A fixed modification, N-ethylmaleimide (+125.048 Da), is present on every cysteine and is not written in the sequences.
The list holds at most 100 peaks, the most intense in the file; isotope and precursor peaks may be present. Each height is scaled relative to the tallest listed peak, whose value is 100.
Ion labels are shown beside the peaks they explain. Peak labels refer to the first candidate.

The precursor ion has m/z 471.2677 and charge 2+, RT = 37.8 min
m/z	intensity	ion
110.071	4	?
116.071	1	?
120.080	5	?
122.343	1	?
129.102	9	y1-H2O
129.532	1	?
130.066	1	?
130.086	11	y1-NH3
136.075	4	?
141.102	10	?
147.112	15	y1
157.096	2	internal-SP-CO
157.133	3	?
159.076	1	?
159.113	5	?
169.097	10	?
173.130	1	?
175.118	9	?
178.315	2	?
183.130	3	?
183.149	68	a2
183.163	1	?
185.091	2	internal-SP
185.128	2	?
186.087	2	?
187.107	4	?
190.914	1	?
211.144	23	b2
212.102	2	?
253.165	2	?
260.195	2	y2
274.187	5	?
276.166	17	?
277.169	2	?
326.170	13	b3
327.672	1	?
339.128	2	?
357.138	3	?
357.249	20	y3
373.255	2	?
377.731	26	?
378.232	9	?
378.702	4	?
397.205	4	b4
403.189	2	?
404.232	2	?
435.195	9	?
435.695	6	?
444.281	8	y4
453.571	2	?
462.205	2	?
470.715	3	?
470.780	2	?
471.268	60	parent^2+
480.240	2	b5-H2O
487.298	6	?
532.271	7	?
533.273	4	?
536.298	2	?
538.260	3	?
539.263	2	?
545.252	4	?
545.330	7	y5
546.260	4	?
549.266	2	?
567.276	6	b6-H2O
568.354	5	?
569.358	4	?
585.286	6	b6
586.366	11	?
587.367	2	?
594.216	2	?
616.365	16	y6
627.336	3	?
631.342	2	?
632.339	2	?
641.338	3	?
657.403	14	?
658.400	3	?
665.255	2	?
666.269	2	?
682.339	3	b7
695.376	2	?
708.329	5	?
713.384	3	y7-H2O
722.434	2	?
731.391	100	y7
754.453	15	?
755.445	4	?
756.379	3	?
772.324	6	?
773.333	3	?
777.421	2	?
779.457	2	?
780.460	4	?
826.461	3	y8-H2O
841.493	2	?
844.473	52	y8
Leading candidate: PLDATSPIK (confidence 99%)
Mods: none
Cleavages seen: 8 of 8
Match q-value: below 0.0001
Order not fixed by the main ion series: none

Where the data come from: Species in the dataset: Yarrowia lipolytica and Rhodotorula toruloides. Sample conditions: strain: IFO0880; material: cells; method: label-free data-dependent acquisition, Orbitrap Fusion Lumos. Protease used: trypsin. Which fragmentation method? HCD.